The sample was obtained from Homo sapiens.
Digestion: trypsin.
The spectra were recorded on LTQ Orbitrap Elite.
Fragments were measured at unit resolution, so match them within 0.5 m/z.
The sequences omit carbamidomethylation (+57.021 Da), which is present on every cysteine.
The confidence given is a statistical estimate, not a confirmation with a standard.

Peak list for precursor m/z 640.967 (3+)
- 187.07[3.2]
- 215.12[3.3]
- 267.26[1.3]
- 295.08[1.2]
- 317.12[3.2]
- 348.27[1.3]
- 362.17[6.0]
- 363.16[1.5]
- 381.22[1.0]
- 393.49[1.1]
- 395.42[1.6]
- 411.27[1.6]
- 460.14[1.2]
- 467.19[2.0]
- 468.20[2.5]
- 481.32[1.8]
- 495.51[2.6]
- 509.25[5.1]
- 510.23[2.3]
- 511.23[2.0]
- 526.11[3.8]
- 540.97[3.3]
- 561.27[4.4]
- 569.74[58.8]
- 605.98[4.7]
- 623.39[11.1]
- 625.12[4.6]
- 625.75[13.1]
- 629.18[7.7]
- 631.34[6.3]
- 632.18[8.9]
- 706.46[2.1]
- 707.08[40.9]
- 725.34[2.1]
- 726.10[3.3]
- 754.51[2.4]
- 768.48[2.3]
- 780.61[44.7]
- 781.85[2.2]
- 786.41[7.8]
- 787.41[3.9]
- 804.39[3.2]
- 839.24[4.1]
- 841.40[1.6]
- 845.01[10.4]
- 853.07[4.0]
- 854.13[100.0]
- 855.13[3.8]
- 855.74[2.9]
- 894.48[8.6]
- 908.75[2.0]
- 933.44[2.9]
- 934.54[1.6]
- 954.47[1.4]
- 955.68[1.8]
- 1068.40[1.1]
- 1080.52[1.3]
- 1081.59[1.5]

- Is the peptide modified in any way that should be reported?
  The answer is yes: a heavy SILAC label on R15.

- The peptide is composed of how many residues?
  It contains 15 residues.

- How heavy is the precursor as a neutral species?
  Using (m/z − 1.00728) × 3, the mass is 1919.879 Da.

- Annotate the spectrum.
  468.20 = y7++ | 561.27 = y9++ | 625.75 = y10++ | 707.08 = y11++ | 780.61 = y12++ | 854.13 = y13++ | 569.74 = y13+++ | 215.12 = b2 | 362.17 = b3 | 509.25 = b4 | 845.01 = y13-H2O++ | 894.48 = y14-H2O++ | 187.07 = a2 | 363.16 = b3 M+1 | 510.23 = b4 M+1

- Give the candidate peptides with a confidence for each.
  DVFFYQADDEHYIPR[Label:13C(6)]
Probability correct: 99%

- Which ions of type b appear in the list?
  b2, b3 and b4.

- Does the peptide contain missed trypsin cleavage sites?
  None present.